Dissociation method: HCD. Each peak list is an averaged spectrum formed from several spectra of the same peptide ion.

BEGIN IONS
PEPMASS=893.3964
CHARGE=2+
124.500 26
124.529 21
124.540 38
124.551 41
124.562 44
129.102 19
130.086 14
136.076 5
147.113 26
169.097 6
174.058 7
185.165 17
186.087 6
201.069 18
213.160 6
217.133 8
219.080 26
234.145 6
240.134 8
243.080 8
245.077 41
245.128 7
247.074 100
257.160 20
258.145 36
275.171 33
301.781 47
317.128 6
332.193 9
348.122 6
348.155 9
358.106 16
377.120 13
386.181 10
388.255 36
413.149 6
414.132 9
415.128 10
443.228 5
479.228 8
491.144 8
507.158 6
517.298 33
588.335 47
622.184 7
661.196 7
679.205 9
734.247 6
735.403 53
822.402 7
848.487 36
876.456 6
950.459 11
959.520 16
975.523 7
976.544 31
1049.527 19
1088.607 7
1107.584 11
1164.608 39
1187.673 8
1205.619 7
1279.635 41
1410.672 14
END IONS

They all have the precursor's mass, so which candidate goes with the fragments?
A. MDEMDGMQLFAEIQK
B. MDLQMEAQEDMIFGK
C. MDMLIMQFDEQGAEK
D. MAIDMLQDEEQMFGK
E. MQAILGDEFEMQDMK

Option A.

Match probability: 0.99
Peak assignments: y1-H2O at 129.10, y1-NH3 at 130.09, y1 at 147.11, a2 at 219.08, int(DE) at 245.08, b2 at 247.07, y2-H2O at 257.16, y2-NH3 at 258.15, y2 at 275.17, int(GMQ) at 317.13, int(LFA) at 332.19, a3 at 348.12, int(FAE) at 348.16, b3-H2O at 358.11, y3 at 388.26, int(DEMD) at 491.14, b4 at 507.16, y4 at 517.30, y5 at 588.34, b5 at 622.18, b6-H2O at 661.20, b6 at 679.21, y6 at 735.40, y7 at 848.49, y8-NH3 at 959.52, y8 at 976.54, y9 at 1107.58, y10 at 1164.61, y11 at 1279.64, y12 at 1410.67